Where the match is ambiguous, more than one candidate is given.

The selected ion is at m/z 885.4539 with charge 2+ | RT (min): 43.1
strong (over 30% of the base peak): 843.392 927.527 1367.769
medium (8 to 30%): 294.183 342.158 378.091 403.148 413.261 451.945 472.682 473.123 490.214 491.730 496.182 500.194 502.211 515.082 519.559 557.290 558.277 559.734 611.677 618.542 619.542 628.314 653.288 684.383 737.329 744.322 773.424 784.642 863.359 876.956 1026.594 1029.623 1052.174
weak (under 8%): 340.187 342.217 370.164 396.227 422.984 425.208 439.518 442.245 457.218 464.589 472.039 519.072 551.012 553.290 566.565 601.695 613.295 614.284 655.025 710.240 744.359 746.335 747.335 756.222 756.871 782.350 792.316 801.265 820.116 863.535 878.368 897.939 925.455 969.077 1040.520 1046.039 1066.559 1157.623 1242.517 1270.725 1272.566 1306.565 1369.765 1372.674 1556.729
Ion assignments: 927.527: y9; 1026.594: y10 +V; 1157.623: y11 +M; 1270.725: y12 +I; 1367.769: y13 +P; 684.383: y13^2+; 403.148: b4; 500.194: b5 +P; 744.322: b7 +IM; 843.392: b8 +V; 558.277: y5-NH3; 876.956: p-NH3^2+; 340.187: internal EPI
Possible identities:
#1 DTGEPIMVPVGVETLGR, 0.90
Modifications: none
Explained intensity: 44%
Bond coverage: 5 of 16
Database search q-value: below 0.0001
Species: Brucella abortus

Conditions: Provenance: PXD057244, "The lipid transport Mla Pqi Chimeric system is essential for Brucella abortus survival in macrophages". This one is from Brucella abortus. The sample: material: cell lysate; extract: Strep-tag affinity pull-down of MpcA (MagStrep XT beads). Proteins were digested with trypsin. The mass spectrometer was timsTOF Pro.